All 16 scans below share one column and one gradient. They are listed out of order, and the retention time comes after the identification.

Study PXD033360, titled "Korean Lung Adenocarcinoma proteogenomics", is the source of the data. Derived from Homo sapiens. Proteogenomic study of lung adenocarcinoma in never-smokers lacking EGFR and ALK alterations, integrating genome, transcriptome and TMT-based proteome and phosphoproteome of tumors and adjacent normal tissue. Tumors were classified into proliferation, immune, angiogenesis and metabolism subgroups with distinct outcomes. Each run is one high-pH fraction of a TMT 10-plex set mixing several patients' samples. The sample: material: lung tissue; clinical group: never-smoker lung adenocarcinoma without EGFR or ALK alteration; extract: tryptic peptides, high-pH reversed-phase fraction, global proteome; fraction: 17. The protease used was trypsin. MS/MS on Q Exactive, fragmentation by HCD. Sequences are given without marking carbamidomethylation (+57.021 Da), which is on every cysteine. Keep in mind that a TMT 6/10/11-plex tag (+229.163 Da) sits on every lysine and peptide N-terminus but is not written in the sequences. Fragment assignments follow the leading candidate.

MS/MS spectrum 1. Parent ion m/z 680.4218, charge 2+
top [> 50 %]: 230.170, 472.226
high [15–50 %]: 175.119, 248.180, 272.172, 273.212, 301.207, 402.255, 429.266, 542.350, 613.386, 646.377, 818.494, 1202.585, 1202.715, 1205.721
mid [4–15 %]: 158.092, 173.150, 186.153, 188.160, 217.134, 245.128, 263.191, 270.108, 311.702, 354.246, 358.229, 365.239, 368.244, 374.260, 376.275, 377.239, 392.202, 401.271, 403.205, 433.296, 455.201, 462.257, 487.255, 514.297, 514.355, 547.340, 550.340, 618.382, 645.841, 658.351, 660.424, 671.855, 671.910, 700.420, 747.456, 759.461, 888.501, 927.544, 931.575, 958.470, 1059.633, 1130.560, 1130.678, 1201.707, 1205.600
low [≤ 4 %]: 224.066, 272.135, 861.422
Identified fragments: 376.275 [y1], 433.296 [y2], 547.340 [y3], 660.424 [y4], 747.456 [y5], 818.494 [y6], 931.575 [y7], 1059.633 [y8], 301.207 [b1], 429.266 [b2], 542.350 [b3], 613.386 [b4], 700.420 [b5], 927.544 [b7], 273.212 [a1], 401.271 [a2], 514.355 [a3], 671.910 [p-17^2], 230.170 [intact tag]
Best candidate: AQLASLNGK, very high
tR = 123.6 min

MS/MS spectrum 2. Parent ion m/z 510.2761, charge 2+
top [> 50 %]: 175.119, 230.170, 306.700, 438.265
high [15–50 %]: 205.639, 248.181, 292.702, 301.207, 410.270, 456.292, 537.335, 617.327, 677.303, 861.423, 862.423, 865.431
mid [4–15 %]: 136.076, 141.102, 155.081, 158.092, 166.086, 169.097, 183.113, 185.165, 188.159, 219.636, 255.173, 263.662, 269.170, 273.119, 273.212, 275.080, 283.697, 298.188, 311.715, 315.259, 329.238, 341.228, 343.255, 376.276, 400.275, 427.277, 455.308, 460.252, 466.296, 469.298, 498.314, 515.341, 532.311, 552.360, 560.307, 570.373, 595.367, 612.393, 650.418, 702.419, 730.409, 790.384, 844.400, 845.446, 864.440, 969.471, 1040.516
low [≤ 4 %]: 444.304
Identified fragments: 175.119 [y1], 460.252 [y4], 677.303 [y6], 343.255 [b1], 400.275 [b2], 560.307 [b3], 617.327 [b4], 730.409 [b5], 845.446 [b6], 158.092 [y1-17], 273.119 [y2-17], 315.259 [a1], 532.311 [a3], 702.419 [a5], 275.080 [internal-GCG], 230.170 [intact tag]
Best candidate: IGCGLDR, high
tR = 106.4 min

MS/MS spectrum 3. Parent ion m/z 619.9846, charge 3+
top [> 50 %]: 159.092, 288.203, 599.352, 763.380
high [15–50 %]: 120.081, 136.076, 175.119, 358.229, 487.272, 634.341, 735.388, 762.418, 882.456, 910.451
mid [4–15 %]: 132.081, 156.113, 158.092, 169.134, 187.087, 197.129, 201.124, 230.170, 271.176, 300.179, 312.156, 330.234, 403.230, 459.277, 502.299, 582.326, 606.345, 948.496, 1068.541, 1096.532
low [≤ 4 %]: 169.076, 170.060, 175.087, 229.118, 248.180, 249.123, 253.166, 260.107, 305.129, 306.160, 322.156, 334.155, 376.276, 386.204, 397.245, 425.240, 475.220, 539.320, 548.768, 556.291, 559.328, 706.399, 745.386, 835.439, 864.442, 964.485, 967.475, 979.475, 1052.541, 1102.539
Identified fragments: 175.119 [y1], 288.203 [y2], 403.230 [y3], 502.299 [y4], 599.352 [y5], 300.179 [y5^2], 762.418 [y6], 948.496 [y7], 358.229 [b1], 487.272 [b2], 634.341 [b3], 763.380 [b4], 910.451 [b5], 1096.532 [b6], 158.092 [y1-17], 271.176 [y2-17], 386.204 [y3-17], 582.326 [y5-17], 330.234 [a1], 459.277 [a2], 606.345 [a3], 735.388 [a4], 882.456 [a5], 1068.541 [a6], 169.134 [internal-PV-28], 197.129 [internal-PV], 201.124 [internal-DL-28], 229.118 [internal-DL], 306.160 [internal-FW-28], 312.156 [internal-PVD], 334.155 [internal-FW], 425.240 [internal-PVDL], 475.220 [internal-YPVD], 120.081 [immonium F], 136.076 [immonium Y], 159.092 [immonium W], 230.170 [intact tag]
Best candidate: QEFEFWYPVDLR, very high
tR = 174.9 min

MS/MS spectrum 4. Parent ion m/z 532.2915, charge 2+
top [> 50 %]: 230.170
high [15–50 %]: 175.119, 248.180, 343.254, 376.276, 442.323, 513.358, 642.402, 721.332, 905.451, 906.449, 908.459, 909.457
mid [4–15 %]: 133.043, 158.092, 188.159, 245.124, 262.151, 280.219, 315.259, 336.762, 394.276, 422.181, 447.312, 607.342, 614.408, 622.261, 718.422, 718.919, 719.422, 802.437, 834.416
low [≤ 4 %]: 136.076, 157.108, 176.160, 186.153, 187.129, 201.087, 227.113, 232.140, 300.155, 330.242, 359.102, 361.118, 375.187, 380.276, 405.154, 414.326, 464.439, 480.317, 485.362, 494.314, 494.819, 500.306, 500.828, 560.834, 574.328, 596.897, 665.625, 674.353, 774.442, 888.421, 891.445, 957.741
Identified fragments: 175.119 [y1], 262.151 [y2], 422.181 [y3], 622.261 [y5], 721.332 [y6], 343.254 [b1], 442.323 [b2], 513.358 [b3], 642.402 [b4], 802.437 [b5], 157.108 [y1-18], 158.092 [y1-17], 245.124 [y2-17], 405.154 [y3-17], 315.259 [a1], 414.326 [a2], 485.362 [a3], 614.408 [a4], 774.442 [a5], 300.155 [internal-VAE], 361.118 [internal-AEC], 133.043 [immonium C(cam)], 230.170 [intact tag]
Best candidate: LVAECSR, very high
tR = 97.9 min

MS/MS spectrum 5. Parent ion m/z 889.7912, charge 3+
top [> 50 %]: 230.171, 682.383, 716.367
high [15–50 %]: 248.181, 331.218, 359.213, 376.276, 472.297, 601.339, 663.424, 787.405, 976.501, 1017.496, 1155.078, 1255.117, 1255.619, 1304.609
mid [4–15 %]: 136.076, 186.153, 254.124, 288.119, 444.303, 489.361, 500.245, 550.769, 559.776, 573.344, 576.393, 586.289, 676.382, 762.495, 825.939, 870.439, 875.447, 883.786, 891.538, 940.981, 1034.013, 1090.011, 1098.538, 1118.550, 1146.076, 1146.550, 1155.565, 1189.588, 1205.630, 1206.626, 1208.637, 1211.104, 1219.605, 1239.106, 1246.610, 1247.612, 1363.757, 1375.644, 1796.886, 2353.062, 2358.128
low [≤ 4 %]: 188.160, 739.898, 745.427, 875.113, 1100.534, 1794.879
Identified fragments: 376.276 [y1], 489.361 [y2], 576.393 [y3], 663.424 [y4], 762.495 [y5], 891.538 [y6], 1363.757 [y10], 682.383 [y10^2], 739.898 [y11^2], 825.939 [y13^2], 940.981 [y15^2], 976.501 [y16^2], 1034.013 [y17^2], 1098.538 [y18^2], 1155.078 [y19^2], 359.213 [b1], 472.297 [b2], 601.339 [b3], 716.367 [b4], 787.405 [b5], 1017.496 [b7], 1118.550 [b8], 1189.588 [b9], 1304.609 [b10], 1375.644 [b11], 1090.011 [b18^2], 1146.550 [b19^2], 1146.076 [y19-18^2], 870.439 [b6-18], 1100.534 [b8-18], 331.218 [a1], 444.303 [a2], 573.344 [a3], 883.786 [p-18^3], 288.119 [internal-DAT], 230.171 [intact tag]
Best candidate: ELEDATETADAMNREVSSLK, very high
tR = 158.2 min

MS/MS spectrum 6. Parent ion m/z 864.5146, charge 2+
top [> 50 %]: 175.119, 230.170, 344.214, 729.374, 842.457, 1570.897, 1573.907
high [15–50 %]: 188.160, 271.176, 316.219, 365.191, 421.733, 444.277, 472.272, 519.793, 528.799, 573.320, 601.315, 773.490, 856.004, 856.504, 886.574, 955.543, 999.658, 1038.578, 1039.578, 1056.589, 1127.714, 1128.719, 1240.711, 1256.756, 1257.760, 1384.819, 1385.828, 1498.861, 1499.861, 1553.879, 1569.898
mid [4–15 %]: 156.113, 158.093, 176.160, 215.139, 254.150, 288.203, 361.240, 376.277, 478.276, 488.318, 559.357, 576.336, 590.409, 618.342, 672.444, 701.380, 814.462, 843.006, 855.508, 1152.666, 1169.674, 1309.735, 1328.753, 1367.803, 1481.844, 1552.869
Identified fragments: 175.119 [y1], 288.203 [y2], 488.318 [y4], 559.357 [y5], 672.444 [y6], 773.490 [y7], 886.574 [y8], 999.658 [y9], 1127.714 [y10], 1256.756 [y11], 1384.819 [y12], 344.214 [b1], 472.272 [b2], 601.315 [b3], 729.374 [b4], 842.457 [b5], 955.543 [b6], 1056.589 [b7], 1169.674 [b8], 1240.711 [b9], 158.093 [y1-17], 271.176 [y2-17], 1038.578 [b7-18], 1309.735 [b10-18], 316.219 [a1], 444.277 [a2], 573.320 [a3], 701.380 [a4], 814.462 [a5], 855.508 [p-18^2], 856.004 [p-17^2], 215.139 [internal-LT], 230.170 [intact tag], 856.504 [p-17^2 iso1], 1039.578 [b7-18 iso1], 1128.719 [y10 iso1], 1257.760 [y11 iso1], 1385.828 [y12 iso1]
Best candidate: NQEQLLTLASILR, very high
tR = 172.4 min

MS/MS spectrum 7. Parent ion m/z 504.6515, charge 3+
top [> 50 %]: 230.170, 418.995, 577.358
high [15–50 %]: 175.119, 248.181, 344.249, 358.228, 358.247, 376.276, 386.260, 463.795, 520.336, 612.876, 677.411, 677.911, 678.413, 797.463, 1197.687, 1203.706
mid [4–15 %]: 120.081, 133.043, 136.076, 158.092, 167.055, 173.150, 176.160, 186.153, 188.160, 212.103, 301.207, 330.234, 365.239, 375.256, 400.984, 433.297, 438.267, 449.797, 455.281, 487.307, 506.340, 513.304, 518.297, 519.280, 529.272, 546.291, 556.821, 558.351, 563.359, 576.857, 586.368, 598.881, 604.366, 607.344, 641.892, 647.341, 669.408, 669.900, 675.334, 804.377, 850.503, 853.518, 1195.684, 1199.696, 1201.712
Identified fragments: 175.119 [y1], 586.368 [y5], 797.463 [y7], 358.228 [b1], 358.247 [b2^2], 463.795 [b4^2], 520.336 [b5^2], 577.358 [b6^2], 612.876 [b7^2], 158.092 [y1-17], 455.281 [b4-17^2], 604.366 [b7-17^2], 330.234 [a1], 230.170 [intact tag]
Best candidate: QKPNLNAIR, very high
tR = 107.1 min

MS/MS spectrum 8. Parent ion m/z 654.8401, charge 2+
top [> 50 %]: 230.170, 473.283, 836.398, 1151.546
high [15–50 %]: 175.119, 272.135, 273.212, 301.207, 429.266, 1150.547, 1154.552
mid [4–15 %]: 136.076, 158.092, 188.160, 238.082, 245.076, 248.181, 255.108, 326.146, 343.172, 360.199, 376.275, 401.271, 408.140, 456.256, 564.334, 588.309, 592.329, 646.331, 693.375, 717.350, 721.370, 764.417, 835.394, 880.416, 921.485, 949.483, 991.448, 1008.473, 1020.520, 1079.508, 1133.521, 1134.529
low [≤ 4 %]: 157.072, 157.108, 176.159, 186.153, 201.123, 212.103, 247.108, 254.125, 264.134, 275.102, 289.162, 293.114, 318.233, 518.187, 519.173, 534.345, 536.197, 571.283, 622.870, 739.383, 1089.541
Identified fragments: 175.119 [y1], 289.162 [y2], 360.199 [y3], 473.283 [y4], 588.309 [y5], 717.350 [y6], 880.416 [y7], 1008.473 [y8], 301.207 [b1], 429.266 [b2], 592.329 [b3], 721.370 [b4], 836.398 [b5], 949.483 [b6], 1020.520 [b7], 157.108 [y1-18], 158.092 [y1-17], 272.135 [y2-17], 343.172 [y3-17], 456.256 [y4-17], 571.283 [y5-17], 991.448 [y8-17], 273.212 [a1], 401.271 [a2], 564.334 [a3], 693.375 [a4], 921.485 [a6], 646.331 [p-17^2], 245.076 [internal-ED], 275.102 [internal-YE-18], 293.114 [internal-YE], 408.140 [internal-YED], 536.197 [internal-QYED], 136.076 [immonium Y], 230.170 [intact tag]
Best candidate: AQYEDIANR, very high
tR = 105.6 min

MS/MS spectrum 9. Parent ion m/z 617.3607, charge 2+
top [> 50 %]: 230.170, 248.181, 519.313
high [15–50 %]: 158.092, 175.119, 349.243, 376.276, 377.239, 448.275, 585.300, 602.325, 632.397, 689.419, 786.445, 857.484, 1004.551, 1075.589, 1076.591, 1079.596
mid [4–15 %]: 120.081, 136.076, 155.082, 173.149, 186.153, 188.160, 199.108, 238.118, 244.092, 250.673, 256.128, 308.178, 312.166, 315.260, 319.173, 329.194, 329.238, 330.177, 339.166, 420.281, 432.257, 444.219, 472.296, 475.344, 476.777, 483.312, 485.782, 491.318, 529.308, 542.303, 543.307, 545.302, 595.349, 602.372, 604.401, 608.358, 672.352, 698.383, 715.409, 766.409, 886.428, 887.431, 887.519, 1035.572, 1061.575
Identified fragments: 175.119 [y1], 545.302 [y5], 602.325 [y6], 715.409 [y7], 786.445 [y8], 857.484 [y9], 377.239 [b1], 448.275 [b2], 519.313 [b3], 632.397 [b4], 689.419 [b5], 887.519 [b7], 158.092 [y1-17], 329.194 [y3-18], 330.177 [y3-17], 585.300 [y6-17], 698.383 [y7-17], 349.243 [a1], 420.281 [a2], 491.318 [a3], 604.401 [a4], 608.358 [p-18^2], 155.082 [internal-GP], 199.108 [internal-PT], 238.118 [internal-GPT-18], 256.128 [internal-GPT], 120.081 [immonium F], 230.170 [intact tag]
Best candidate: FAAIGPTTAR, very high
tR = 128.7 min

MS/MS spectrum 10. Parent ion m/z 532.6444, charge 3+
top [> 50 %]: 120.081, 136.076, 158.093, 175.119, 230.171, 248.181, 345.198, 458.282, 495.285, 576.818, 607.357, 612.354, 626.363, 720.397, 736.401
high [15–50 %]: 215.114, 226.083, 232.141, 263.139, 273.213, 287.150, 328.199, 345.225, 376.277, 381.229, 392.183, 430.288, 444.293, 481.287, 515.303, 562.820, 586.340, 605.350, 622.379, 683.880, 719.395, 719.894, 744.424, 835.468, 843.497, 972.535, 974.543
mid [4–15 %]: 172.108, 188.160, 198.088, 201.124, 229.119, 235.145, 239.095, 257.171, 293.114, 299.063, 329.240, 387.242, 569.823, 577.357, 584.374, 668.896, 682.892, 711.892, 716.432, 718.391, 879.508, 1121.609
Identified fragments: 175.119 [y1], 232.141 [y2], 345.225 [y3], 444.293 [y4], 607.357 [y5], 736.401 [y6], 835.468 [y7], 569.823 [y9^2], 626.363 [y10^2], 345.198 [b1], 458.282 [b2], 605.350 [b3], 381.229 [b4^2], 495.285 [b6^2], 576.818 [b7^2], 682.892 [b9^2], 158.093 [y1-17], 215.114 [y2-17], 328.199 [y3-17], 718.391 [y6-18], 974.543 [y8-17], 1121.609 [y9-17], 744.424 [b4-17], 843.497 [b5-17], 972.535 [b6-17], 430.288 [a2], 577.357 [a3], 201.124 [internal-VE-28], 229.119 [internal-VE], 235.145 [internal-YV-28], 263.139 [internal-YV], 293.114 [internal-EY], 392.183 [internal-VEY], 120.081 [immonium F], 136.076 [immonium Y], 230.171 [intact tag]
Best candidate: DLFRVEYVIGR, high
tR = 155.8 min

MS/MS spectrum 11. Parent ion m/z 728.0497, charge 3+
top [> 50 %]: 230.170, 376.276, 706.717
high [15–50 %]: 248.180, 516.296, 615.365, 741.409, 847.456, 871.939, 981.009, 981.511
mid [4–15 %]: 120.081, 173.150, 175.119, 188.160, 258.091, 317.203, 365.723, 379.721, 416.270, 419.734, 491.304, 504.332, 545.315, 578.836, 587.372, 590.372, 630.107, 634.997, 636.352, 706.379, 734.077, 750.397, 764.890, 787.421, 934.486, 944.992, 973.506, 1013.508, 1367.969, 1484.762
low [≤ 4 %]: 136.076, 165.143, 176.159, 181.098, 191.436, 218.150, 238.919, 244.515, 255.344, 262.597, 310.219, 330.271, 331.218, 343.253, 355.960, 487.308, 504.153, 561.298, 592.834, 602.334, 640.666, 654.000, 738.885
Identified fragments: 376.276 [y1], 491.304 [y2], 590.372 [y3], 750.397 [y4], 847.456 [y5], 934.486 [y6], 317.203 [b1], 416.270 [b2], 545.315 [b3], 602.334 [b4], 379.721 [b5^2], 741.409 [b5-17], 419.734 [b6-17^2], 706.717 [p-64^3], 120.081 [immonium F], 230.170 [intact tag]
Best candidate: SVEGRPM[Oxidation]FVSPCVDK, very high
tR = 123.8 min

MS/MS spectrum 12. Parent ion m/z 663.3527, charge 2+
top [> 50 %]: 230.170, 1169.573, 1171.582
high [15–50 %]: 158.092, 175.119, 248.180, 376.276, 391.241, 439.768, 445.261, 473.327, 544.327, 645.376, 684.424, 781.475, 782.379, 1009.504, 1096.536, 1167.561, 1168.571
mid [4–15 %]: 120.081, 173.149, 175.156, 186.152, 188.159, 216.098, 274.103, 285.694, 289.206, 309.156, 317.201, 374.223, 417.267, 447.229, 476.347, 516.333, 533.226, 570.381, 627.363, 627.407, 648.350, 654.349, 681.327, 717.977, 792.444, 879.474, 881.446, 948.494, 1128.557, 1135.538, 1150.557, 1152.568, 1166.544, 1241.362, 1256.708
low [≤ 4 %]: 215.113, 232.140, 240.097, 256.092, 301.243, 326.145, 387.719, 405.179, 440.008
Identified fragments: 175.119 [y1], 232.140 [y2], 447.229 [y4], 681.327 [y6], 782.379 [y7], 881.446 [y8], 1009.504 [y10], 317.201 [b1], 374.223 [b2], 445.261 [b3], 544.327 [b4], 645.376 [b5], 792.444 [b6], 879.474 [b7], 158.092 [y1-17], 215.113 [y2-17], 627.363 [b5-18], 948.494 [b8-18], 289.206 [a1], 417.267 [a3], 516.333 [a4], 654.349 [p-18^2], 120.081 [immonium F], 230.170 [intact tag]
Best candidate: SGAVTFSSQGR, very high
tR = 101.2 min

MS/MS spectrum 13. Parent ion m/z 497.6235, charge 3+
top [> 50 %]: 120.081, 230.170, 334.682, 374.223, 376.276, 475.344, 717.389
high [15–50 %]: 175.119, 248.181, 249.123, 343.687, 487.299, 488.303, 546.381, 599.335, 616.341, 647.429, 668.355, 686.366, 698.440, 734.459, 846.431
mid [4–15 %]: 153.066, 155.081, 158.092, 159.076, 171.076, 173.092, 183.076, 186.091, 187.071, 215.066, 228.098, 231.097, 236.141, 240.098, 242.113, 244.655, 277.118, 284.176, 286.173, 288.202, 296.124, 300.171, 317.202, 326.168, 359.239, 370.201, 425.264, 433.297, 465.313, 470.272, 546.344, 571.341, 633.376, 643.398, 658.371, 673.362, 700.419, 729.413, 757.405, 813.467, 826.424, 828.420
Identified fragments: 376.276 [y1], 475.344 [y2], 546.381 [y3], 647.429 [y4], 734.459 [y5], 317.202 [b1], 374.223 [b2], 599.335 [b4], 686.366 [b5], 757.405 [b6], 668.355 [b5-18], 826.424 [b7-18], 571.341 [a4], 658.371 [a5], 729.413 [a6], 230.170 [intact tag]
Best candidate: SGPQSASTAVK, very high
tR = 94.0 min

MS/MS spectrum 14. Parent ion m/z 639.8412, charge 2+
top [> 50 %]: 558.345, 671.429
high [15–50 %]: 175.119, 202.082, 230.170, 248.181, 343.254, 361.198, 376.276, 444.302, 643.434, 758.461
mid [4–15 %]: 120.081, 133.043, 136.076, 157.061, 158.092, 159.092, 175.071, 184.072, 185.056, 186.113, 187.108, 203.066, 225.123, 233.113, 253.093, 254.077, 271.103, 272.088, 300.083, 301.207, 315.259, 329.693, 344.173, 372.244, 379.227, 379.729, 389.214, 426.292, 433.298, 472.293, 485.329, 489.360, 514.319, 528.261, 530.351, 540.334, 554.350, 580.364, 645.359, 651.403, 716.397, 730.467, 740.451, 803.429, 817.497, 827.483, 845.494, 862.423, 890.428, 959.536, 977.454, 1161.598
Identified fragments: 233.113 [y2], 343.254 [b1], 444.302 [b2], 558.345 [b3], 671.429 [b4], 758.461 [b5], 845.494 [b6], 959.536 [b7], 1161.598 [b9], 426.292 [b2-18], 540.334 [b3-18], 740.451 [b5-18], 827.483 [b6-18], 315.259 [a1], 530.351 [a3], 643.434 [a4], 730.467 [a5], 817.497 [a6], 157.061 [internal-SS-18], 175.071 [internal-SS], 184.072 [internal-SN-18], 185.056 [internal-SD-18], 202.082 [internal-SN], 203.066 [internal-SD], 230.170 [intact tag]
Best candidate: LTNLSSNSDV, very high
tR = 143.2 min

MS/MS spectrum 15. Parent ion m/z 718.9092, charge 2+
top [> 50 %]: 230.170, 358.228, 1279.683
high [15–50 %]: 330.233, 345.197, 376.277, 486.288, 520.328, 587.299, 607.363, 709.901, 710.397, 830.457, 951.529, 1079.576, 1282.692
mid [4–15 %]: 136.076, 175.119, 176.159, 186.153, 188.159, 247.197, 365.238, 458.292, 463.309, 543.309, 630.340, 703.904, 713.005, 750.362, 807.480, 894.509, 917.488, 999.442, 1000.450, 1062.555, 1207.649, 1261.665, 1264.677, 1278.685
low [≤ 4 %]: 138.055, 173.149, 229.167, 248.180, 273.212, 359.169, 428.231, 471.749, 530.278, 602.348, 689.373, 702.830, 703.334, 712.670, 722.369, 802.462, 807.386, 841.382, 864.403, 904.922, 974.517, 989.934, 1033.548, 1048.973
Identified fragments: 376.277 [y1], 463.309 [y2], 520.328 [y3], 607.363 [y4], 807.480 [y6], 894.509 [y7], 951.529 [y8], 358.228 [b1], 486.288 [b2], 543.309 [b3], 630.340 [b4], 830.457 [b6], 917.488 [b7], 974.517 [b8], 1062.555 [y9-17], 330.233 [a1], 458.292 [a2], 602.348 [a4], 802.462 [a6], 709.901 [p-18^2], 710.397 [p-17^2], 230.170 [intact tag]
Best candidate: QQGSSLSGSK, very high
tR = 90.0 min

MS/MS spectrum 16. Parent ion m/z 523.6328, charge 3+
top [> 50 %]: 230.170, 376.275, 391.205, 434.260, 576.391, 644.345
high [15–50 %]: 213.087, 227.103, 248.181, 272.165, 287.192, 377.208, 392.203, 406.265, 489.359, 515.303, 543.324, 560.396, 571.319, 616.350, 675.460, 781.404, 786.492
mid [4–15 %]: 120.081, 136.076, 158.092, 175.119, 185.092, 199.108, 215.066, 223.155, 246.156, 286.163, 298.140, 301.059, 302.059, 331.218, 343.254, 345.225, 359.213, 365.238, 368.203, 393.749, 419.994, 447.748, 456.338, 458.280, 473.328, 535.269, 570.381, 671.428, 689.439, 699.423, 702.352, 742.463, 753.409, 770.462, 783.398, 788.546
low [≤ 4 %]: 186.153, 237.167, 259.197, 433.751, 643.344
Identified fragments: 376.275 [y1], 489.359 [y2], 560.396 [y3], 689.439 [y4], 345.225 [y4^2], 786.492 [y5], 393.749 [y5^2], 287.192 [b1], 434.260 [b2], 571.319 [b3], 286.163 [b3^2], 783.398 [b5], 392.203 [b5^2], 671.428 [y4-18], 259.197 [a1], 406.265 [a2], 543.324 [a3], 185.092 [internal-PD-28], 199.108 [internal-PE-28], 213.087 [internal-PD], 227.103 [internal-PE], 298.140 [internal-PEA], 120.081 [immonium F], 230.170 [intact tag]
Best candidate: GFHPDPEALK, very high
tR = 125.1 min